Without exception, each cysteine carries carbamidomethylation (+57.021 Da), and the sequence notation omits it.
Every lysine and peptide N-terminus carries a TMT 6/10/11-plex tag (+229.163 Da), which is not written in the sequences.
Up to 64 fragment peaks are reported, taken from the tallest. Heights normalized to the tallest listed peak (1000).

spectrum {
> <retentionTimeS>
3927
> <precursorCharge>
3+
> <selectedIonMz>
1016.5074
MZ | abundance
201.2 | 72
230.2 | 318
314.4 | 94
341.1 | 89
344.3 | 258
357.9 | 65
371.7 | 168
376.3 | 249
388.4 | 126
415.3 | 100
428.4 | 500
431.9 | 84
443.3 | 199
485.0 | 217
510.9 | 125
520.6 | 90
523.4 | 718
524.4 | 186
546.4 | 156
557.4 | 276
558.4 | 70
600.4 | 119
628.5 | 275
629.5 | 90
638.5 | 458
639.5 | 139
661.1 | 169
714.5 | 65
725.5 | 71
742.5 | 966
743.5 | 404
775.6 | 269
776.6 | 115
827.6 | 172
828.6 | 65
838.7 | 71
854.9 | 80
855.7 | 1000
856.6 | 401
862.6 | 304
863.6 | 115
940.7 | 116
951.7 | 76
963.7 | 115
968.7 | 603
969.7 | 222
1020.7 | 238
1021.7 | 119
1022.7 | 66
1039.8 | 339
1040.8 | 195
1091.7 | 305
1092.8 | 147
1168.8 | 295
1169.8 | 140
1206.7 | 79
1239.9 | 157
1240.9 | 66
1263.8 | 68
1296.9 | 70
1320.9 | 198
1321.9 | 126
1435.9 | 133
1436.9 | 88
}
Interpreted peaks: y1 +K at 376.3; y2 +F at 523.4; y3 +D at 638.5; y4 +H at 775.6; y4²⁺ at 388.4; y5 +S at 862.6; y5²⁺ at 431.9; y6 +T at 963.7; y7 +G at 1020.7; y7²⁺ at 510.9; y8 +A at 1091.7; y8²⁺ at 546.4; y9 +D at 1206.7; y10 +G at 1263.8; y11 +G at 1320.9; y11²⁺ at 661.1; y12 +D at 1435.9; b1 +N at 344.3; b2 +V at 443.3; b3 +N at 557.4; b4 +A at 628.5; b5 +N at 742.5; b6 +L at 855.7; b6²⁺ at 428.4; b7 +L at 968.7; b7²⁺ at 485.0; b8 +A at 1039.8; b8²⁺ at 520.6; b9 +E at 1168.8; b10 +A at 1239.9; b11 +G at 1296.9; b5-NH3 at 725.5; b6-NH3 at 838.7; b7-NH3 at 951.7; a5 at 714.5; a6 at 827.6; y17²⁺ or a7 at 940.7; y2 13C at 524.4; b3 13C at 558.4; b4 13C at 629.5; y3 13C at 639.5; b5 13C at 743.5; y4 13C at 776.6; b6 13C at 856.6; y5 13C at 863.6; b7 13C at 969.7; y8 13C at 1092.8; b9 13C at 1169.8; b10 13C at 1240.9; y11 13C at 1321.9; y12 13C at 1436.9
Peptide: NVNANLLAEAGTSQDGGDAGTSHDFK [0.99]
Modifications: only the fixed ones; Formula: C122[13C]8H205N35[15N]2O47; Calculated monoisotopic mass: 3046.4998 Da; Precursor mass error: +0.2 ppm; Explained intensity: 89%; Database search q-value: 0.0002; From protein: Zinc finger and BTB domain-containing protein 10 (ZBTB10, Q96DT7); Protein's organism: Homo sapiens; Order taken from the database: T12-Q14

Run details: Taxonomy: Homo sapiens. Protease for the digest: trypsin. Acquired on Orbitrap Fusion with HCD. Fragment m/z values are accurate only to about 0.5.